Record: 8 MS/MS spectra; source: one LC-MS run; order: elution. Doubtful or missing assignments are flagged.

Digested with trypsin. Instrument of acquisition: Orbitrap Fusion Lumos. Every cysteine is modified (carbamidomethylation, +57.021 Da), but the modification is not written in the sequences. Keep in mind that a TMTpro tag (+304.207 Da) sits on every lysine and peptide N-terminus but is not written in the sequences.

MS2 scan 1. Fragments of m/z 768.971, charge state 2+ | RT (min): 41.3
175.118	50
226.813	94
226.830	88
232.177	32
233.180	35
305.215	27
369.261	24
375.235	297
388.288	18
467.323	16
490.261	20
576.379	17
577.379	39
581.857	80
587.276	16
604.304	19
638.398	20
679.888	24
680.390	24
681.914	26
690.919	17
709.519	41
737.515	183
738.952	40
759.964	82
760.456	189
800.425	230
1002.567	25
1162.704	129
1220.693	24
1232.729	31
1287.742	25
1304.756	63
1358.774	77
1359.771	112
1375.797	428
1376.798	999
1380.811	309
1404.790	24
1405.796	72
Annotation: 175.118 [y1]; 375.235 [y3]; 490.261 [y4]; 604.304 [y5]; 800.425 [y7]; 737.515 [b1]; 1162.704 [b5]; 581.857 [b5++]; 638.398 [b6++]; 681.914 [b7++]; 587.276 [y5-NH3]; 709.519 [a1]; 759.964 [p-H2O++]; 760.456 [p-NH3++]; 305.215 [intact tag]
Match: KPVNDLSR (confidence 99%)
Mods: only the fixed ones; Calculated monoisotopic mass: 1535.9281 Da; Share of listed intensity explained: 35%; Bonds covered: 6 of 7; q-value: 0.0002; Measured neutral mass: 1535.927 Da

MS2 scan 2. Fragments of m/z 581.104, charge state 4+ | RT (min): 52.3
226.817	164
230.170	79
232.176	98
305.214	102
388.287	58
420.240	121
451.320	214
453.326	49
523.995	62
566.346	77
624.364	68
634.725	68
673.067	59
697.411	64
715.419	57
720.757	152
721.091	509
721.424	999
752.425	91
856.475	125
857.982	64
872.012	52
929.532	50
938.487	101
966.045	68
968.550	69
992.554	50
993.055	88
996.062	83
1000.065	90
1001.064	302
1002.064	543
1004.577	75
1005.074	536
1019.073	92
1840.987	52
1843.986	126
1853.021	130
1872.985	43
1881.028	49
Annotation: 451.320 [y1]; 566.346 [y2]; 752.425 [y3]; 938.487 [y5]; 634.725 [y8+++]; 420.240 [b1]; 523.995 [b6+++]; 624.364 [b8+++]; 305.214 [intact tag]
Match: DKVKGEWDK (confidence 90%)
Mods: only the fixed ones; Calculated monoisotopic mass: 2320.3897 Da; Share of listed intensity explained: 15%; Bonds covered: 5 of 8; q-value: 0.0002; Measured neutral mass: 2320.387 Da

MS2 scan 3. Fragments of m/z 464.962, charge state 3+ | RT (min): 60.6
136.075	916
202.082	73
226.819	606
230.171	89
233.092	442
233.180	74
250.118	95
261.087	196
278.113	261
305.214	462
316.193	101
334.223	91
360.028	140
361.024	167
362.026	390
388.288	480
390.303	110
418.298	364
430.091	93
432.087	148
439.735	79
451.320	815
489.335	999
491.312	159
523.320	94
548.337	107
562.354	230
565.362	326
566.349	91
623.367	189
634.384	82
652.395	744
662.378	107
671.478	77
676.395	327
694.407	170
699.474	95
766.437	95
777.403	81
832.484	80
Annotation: 451.320 [y1]; 566.349 [y2]; 623.367 [y3]; 694.407 [y4]; 418.298 [b1]; 489.335 [b2]; 699.474 [b4]; 548.337 [y2-H2O]; 676.395 [y4-H2O]; 390.303 [a1]; 671.478 [a4]; 305.214 [intact tag]
Match: LAPIAGDK (confidence 99%)
Mods: only the fixed ones; Calculated monoisotopic mass: 1391.8633 Da; Share of listed intensity explained: 37%; Bonds covered: 6 of 7; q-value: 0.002; Measured neutral mass: 1391.864 Da

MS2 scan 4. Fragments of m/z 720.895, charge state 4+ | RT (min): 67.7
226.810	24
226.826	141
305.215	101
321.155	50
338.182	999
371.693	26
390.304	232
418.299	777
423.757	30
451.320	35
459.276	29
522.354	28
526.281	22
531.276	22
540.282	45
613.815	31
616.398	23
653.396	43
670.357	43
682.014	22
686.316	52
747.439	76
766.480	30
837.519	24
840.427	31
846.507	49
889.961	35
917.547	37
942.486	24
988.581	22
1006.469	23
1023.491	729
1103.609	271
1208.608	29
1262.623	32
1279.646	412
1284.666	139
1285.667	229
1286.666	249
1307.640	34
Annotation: 451.320 [y1]; 522.354 [y2]; 653.396 [y3]; 766.480 [y4]; 837.519 [y5]; 371.693 [b4++]; 942.486 [b6]; 540.282 [b7++]; 613.815 [b8++]; 670.357 [b9++]; 840.427 [b12++]; 889.961 [b13++]; 682.014 [b15+++]; 531.276 [b7-H2O++]; 1208.608 [b8-H2O]; 305.215 [intact tag]
Match: HQGDVTHFLPENVHQALMAK (confidence 90%)
Mods: only the fixed ones; Calculated monoisotopic mass: 2879.5362 Da; Share of listed intensity explained: 11%; Bonds covered: 12 of 19; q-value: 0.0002; Measured neutral mass: 2879.551 Da
Another precursor seems to contribute: IPTMVAADYR (2+, m/z 720.90): 338.182 [y2]; 616.398 [b3]; 747.439 [b4]; 846.507 [b5]; 917.547 [b6]; 988.581 [b7]; 1023.491 [y9]; 1103.609 [b8]

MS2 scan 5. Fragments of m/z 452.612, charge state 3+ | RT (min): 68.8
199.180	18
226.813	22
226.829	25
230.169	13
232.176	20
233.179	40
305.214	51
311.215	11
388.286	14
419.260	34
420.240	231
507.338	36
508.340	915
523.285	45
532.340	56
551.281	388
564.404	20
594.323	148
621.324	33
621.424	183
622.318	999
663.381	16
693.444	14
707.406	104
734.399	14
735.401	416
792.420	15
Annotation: 508.340 [y2]; 621.424 [y3]; 311.215 [y3++]; 420.240 [b1]; 551.281 [b2]; 622.318 [b3]; 735.401 [b4]; 523.285 [a2]; 594.323 [a3]; 707.406 [a4]; 305.214 [intact tag]
Match: DMALLGK (confidence 98%)
Mods: only the fixed ones; Calculated monoisotopic mass: 1354.8140 Da; Share of listed intensity explained: 90%; Bonds covered: 5 of 6; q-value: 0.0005; Measured neutral mass: 1354.814 Da

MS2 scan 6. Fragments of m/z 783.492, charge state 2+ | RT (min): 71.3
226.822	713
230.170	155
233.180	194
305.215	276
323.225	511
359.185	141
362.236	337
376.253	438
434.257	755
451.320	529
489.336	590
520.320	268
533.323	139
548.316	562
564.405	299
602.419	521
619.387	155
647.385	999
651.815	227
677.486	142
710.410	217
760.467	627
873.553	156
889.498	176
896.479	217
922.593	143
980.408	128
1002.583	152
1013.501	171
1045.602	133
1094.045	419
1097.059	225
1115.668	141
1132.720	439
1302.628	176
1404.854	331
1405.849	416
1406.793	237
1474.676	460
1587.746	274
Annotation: 451.320 [y1]; 564.405 [y2]; 677.486 [y3]; 922.593 [y6]; 1132.720 [y8]; 434.257 [b1]; 889.498 [b6]; 1002.583 [b7]; 1115.668 [b8]; 305.215 [intact tag]
Match: EPLSSAILK (confidence 65%) / ELNVELLK (confidence 30%)
Different peptides fit this precursor.
Measured neutral mass: 1564.969 Da

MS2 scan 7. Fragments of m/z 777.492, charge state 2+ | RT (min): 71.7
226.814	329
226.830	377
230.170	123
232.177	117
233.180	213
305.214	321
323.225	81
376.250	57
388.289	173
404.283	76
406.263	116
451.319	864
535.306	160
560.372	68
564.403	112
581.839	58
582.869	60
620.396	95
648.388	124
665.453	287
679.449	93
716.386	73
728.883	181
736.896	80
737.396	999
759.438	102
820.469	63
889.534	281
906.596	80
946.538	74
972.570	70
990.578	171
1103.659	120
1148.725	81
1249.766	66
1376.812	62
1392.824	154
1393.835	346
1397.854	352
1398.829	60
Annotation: 451.319 [y1]; 564.403 [y2]; 665.453 [y3]; 906.596 [y5]; 1148.725 [y7]; 406.263 [b1]; 535.306 [b2]; 648.388 [b3]; 889.534 [b5]; 990.578 [b6]; 1103.659 [b7]; 972.570 [b6-H2O]; 620.396 [a3]; 305.214 [intact tag]
Match: TELQITLK (confidence 99%)
Mods: only the fixed ones; Calculated monoisotopic mass: 1552.9685 Da; Share of listed intensity explained: 39%; Bonds covered: 6 of 7; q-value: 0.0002; Measured neutral mass: 1552.969 Da

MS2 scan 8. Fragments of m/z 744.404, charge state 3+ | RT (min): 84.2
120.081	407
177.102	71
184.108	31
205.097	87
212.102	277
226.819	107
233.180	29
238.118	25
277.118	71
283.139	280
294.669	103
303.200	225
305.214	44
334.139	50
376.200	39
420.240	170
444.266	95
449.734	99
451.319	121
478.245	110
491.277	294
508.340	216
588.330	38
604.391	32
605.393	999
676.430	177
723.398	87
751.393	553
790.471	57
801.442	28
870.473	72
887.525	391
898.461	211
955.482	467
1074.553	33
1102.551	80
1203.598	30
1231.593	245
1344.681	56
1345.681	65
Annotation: 451.319 [y1]; 508.340 [y2]; 605.393 [y3]; 303.200 [y3++]; 676.430 [y4]; 790.471 [y5]; 887.525 [y6]; 444.266 [y6++]; 420.240 [b1]; 491.277 [b2]; 588.330 [b3]; 751.393 [b4]; 898.461 [b5]; 955.482 [b6]; 1102.551 [b7]; 1231.593 [b8]; 1344.681 [b9]; 723.398 [a4]; 1074.553 [a7]; 1203.598 [a8]; 177.102 [int(FG-CO)]; 184.108 [int(PN-CO)]; 205.097 [int(FG)]; 212.102 [int(PN)]; 277.118 [int(FE)]; 283.139 [int(PNA)]; 334.139 [int(GFE)]; 120.081 [immonium F]; 305.214 [intact tag]; 1345.681 [b9 M+1]
Match: DAPYFGFEIPNAPGK (confidence 99%)
Mods: only the fixed ones; Calculated monoisotopic mass: 2230.1920 Da; Share of listed intensity explained: 90%; Bonds covered: 14 of 14; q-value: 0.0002; Measured neutral mass: 2230.190 Da